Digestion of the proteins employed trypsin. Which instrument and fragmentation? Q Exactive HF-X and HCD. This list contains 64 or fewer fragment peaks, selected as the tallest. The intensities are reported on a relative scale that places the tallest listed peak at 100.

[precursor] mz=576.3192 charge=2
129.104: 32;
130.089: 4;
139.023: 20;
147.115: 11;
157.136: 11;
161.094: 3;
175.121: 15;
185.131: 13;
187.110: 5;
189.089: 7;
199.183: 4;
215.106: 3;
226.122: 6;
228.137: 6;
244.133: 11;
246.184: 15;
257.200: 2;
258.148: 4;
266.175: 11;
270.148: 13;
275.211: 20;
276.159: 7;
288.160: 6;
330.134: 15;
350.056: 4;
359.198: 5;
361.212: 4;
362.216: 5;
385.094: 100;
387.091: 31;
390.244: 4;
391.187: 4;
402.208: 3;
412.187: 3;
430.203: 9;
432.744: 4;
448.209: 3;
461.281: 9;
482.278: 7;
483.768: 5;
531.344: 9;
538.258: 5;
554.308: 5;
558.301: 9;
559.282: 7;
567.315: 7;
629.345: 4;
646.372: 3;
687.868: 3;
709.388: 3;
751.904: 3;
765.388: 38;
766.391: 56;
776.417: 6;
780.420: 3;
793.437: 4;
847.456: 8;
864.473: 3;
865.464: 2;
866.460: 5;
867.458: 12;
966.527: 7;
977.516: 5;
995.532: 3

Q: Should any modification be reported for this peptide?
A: No modifications to list.

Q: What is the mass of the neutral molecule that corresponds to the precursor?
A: By the relation M = (m/z − 1.00728) × 2, M is 1150.624 Da.

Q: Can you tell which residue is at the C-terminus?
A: R (arginine).

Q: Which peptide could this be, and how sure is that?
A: STVAFDTVRR
Assignment confidence: secure

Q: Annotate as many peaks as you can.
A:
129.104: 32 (none);
130.089: 4 (none);
139.023: 20 (none);
147.115: 11 (none);
157.136: 11 (none);
161.094: 3 (a2);
175.121: 15 (y1);
185.131: 13 (none);
187.110: 5 (none);
189.089: 7 (b2);
199.183: 4 (none);
215.106: 3 (none);
226.122: 6 (none);
228.137: 6 (none);
244.133: 11 (none);
246.184: 15 (none);
257.200: 2 (none);
258.148: 4 (none);
266.175: 11 (none);
270.148: 13 (b3-H2O);
275.211: 20 (none);
276.159: 7 (none);
288.160: 6 (b3);
330.134: 15 (none);
350.056: 4 (none);
359.198: 5 (b4);
361.212: 4 (none);
362.216: 5 (none);
385.094: 100 (none);
387.091: 31 (none);
390.244: 4 (none);
391.187: 4 (none);
402.208: 3 (none);
412.187: 3 (none);
430.203: 9 (none);
432.744: 4 (y7++);
448.209: 3 (none);
461.281: 9 (none);
482.278: 7 (y8++);
483.768: 5 (none);
531.344: 9 (y4);
538.258: 5 (none);
554.308: 5 (none);
558.301: 9 (none);
559.282: 7 (none);
567.315: 7 (prec-H2O++);
629.345: 4 (y5-NH3);
646.372: 3 (y5);
687.868: 3 (none);
709.388: 3 (none);
751.904: 3 (none);
765.388: 38 (none);
766.391: 56 (none);
776.417: 6 (y6-NH3);
780.420: 3 (none);
793.437: 4 (y6);
847.456: 8 (y7-NH3);
864.473: 3 (y7);
865.464: 2 (none);
866.460: 5 (none);
867.458: 12 (none);
966.527: 7 (none);
977.516: 5 (b9);
995.532: 3 (none)

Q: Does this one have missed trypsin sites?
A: After R9; 1 in total.